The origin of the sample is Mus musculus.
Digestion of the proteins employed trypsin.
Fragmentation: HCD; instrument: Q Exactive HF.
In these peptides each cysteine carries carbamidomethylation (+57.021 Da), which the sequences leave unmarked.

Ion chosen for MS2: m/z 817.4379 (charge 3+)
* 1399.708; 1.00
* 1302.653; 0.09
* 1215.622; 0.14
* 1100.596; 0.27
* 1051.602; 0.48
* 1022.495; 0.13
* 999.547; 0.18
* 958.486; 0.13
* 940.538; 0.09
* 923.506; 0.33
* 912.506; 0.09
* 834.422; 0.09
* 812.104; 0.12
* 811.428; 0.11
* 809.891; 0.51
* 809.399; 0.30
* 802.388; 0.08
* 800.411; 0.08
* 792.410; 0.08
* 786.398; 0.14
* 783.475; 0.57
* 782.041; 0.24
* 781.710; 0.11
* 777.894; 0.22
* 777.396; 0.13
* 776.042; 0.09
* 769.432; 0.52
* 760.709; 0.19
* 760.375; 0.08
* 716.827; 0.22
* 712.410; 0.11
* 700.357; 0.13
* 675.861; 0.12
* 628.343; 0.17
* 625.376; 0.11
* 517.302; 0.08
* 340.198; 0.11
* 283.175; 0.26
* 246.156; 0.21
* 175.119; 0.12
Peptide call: IRAVNASGPGKPSDTSEPVLVEAR (confident, 99%)
Chemical formula: C104H176N32O36
Precursor mass error: -0.3 ppm
Backbone bonds with an ion: 12 of 23
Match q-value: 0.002
Organism: Mus musculus
Measured neutral mass: 2449.292 Da
Residues the ladder does not order: I1-A6, P9-G10, S16-E17, P18-E22
Interpreted peaks:
* 1399.708; 1.00 "y13"
* 1302.653; 0.09 "y12"
* 1215.622; 0.14 "y11"
* 1100.596; 0.27 "y10"
* 1051.602; 0.48 "b11"
* 1022.495; 0.13 "unknown"
* 999.547; 0.18 "y9"
* 958.486; 0.13 "unknown"
* 940.538; 0.09 "unknown"
* 923.506; 0.33 "b10"
* 912.506; 0.09 "unknown"
* 834.422; 0.09 "b17²⁺"
* 812.104; 0.12 "unknown"
* 811.428; 0.11 "parent-H2O³⁺"
* 809.891; 0.51 "unknown"
* 809.399; 0.30 "unknown"
* 802.388; 0.08 "unknown"
* 800.411; 0.08 "unknown"
* 792.410; 0.08 "unknown"
* 786.398; 0.14 "unknown"
* 783.475; 0.57 "y7"
* 782.041; 0.24 "unknown"
* 781.710; 0.11 "unknown"
* 777.894; 0.22 "unknown"
* 777.396; 0.13 "unknown"
* 776.042; 0.09 "unknown"
* 769.432; 0.52 "b8"
* 760.709; 0.19 "unknown"
* 760.375; 0.08 "unknown"
* 716.827; 0.22 "unknown"
* 712.410; 0.11 "b7"
* 700.357; 0.13 "y13²⁺"
* 675.861; 0.12 "b14²⁺"
* 628.343; 0.17 "unknown"
* 625.376; 0.11 "b6"
* 517.302; 0.08 "b11-H2O²⁺"
* 340.198; 0.11 "GPGK internal"
* 283.175; 0.26 "PGK internal"
* 246.156; 0.21 "y2"
* 175.119; 0.12 "y1"